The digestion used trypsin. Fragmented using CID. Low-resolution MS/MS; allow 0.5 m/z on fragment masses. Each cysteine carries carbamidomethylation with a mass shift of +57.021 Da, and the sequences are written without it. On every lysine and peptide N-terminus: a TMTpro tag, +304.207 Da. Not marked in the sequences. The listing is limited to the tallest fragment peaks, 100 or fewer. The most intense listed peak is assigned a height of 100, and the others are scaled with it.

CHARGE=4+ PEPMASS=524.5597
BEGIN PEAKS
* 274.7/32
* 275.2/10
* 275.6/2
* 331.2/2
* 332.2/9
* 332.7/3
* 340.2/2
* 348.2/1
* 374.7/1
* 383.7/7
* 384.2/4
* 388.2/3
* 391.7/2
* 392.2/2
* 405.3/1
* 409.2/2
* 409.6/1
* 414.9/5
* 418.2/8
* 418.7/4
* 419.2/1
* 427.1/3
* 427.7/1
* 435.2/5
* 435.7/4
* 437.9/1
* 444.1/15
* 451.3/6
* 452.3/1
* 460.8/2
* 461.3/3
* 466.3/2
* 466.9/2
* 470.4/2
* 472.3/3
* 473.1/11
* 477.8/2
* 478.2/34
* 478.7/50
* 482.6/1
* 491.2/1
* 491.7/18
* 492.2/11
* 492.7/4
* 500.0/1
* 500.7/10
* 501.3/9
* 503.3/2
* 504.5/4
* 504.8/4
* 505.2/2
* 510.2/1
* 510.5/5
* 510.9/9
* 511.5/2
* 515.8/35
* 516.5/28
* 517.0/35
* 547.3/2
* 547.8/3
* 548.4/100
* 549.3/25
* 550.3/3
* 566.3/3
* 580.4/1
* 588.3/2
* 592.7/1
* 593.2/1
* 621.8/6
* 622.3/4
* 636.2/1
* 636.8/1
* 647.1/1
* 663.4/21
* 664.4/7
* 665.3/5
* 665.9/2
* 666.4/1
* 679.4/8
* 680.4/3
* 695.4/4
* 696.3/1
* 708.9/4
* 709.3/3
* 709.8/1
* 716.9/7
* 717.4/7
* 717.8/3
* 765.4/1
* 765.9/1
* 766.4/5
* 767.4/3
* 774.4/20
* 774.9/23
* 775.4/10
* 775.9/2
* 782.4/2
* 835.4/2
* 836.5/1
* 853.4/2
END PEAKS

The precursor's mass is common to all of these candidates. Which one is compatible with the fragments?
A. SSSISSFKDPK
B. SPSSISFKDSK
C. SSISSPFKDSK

Option A: SSSISSFKDPK.

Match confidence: 0.99
Fragment matches: 274.7 [y2 2+] | 332.2 [y3 2+] | 444.1 [y6 3+] | 461.3 [b2-H2O] | 473.1 [y7 3+] | 491.7 [b7-H2O 2+] | 500.7 [b7 2+] | 510.9 [y8 3+] | 548.4 [y2] | 549.3 [y2 iso1] | 566.3 [b3] | 663.4 [y3] | 664.4 [y3 iso1] | 679.4 [b4] | 680.4 [b4 iso1] | 766.4 [b5] | 767.4 [b5 iso1] | 774.9 [b9 2+] | 853.4 [b6]